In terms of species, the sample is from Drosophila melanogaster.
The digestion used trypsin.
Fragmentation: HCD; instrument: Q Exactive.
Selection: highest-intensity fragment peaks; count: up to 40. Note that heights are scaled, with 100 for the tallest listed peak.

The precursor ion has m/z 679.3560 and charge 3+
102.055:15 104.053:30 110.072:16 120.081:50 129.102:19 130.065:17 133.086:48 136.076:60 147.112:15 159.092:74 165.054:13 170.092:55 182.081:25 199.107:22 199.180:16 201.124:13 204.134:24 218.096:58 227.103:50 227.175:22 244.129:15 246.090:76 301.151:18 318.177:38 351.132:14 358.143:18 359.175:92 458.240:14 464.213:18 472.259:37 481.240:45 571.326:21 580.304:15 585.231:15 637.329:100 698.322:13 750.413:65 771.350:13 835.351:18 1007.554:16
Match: NMIIVPEMTGSIIGVYNGK - confident, 99%
Monoisotopic mass: 2035.0482 Da
Error: -1.0 ppm
Explained intensity: 69%
Bonds covered: 12 of 18
Protein match: 40S ribosomal protein S15 (RpS15, Q7JZW2)
Residues: 85-103
Protein's organism: Drosophila melanogaster
Precursor neutral mass: 2035.046 Da
Ion assignments: 102.055 (E immonium), 104.053 (M immonium), 129.102 (y1-H2O), 136.076 (Y immonium), 147.112 (y1), 199.107 (int. PE-CO), 199.180 (int. II-CO), 201.124 (int. SI), 204.134 (y2), 218.096 (a2), 227.103 (int. PE), 227.175 (int. II), 246.090 (b2), 301.151 (y3-NH3), 318.177 (y3), 358.143 (int. PEM), 359.175 (b3), 464.213 (y4-NH3), 472.259 (b4), 481.240 (y4), 571.326 (b5), 580.304 (y5), 637.329 (y6), 750.413 (y7), 1007.554 (y10)